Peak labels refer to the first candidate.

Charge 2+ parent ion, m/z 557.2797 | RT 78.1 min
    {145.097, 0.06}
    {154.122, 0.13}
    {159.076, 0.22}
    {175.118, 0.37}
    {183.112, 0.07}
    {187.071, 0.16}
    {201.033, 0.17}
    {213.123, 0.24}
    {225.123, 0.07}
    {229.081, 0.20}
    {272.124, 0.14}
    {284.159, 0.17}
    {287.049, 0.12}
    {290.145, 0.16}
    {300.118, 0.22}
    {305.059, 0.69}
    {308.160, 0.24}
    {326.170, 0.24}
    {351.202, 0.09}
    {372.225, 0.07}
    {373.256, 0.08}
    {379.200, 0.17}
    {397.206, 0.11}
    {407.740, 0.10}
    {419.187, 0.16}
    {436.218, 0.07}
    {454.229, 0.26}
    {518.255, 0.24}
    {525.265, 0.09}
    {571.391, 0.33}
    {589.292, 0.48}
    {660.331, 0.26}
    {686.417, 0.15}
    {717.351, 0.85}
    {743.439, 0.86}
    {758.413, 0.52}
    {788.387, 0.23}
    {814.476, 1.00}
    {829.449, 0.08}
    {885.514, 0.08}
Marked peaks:
y1	175.118
y2	290.145
y3	419.187
y4	518.255
y5	589.292
y6	660.331
y7	717.351
y8	788.387
b2	225.123
b3	326.170
b4	397.206
b5	454.229
b6	525.265
b3-H2O	308.160
b4-H2O	379.200
b5-H2O	436.218
Sequence: (pyro)-QLTAGAAVEDR
ID confidence: high
PTMs: cyclisation to pyroglutamate on the N-terminus | Theoretical neutral mass: 1112.5462 Da | Mass error: -1.2 ppm | Intensity explained: 40% | From protein: Acetyl-coenzyme A synthetase (CHLRE_07g353450v5, A8JFR9) | Protein positions: 10-20 | Species: Chlamydomonas reinhardtii | Precursor neutral mass: 1112.545 Da | Order not fixed by the main ion series: Q1-L2

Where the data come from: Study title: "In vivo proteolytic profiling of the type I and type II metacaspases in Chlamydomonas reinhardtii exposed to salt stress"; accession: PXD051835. Sample species: Chlamydomonas reinhardtii. Cell lysis, protein N-termini and lysines butyrylated with light (wild type) or heavy 13C4 (mutant) NHS-butyrate, 1:1 mixing, ArgC-like trypsin digestion, SCX N-terminal peptide enrichment, methionine oxidation; nanoLC C18, Q Exactive HF DDA top-8. Cleavage enzyme: trypsin. Instrument = Q Exactive HF.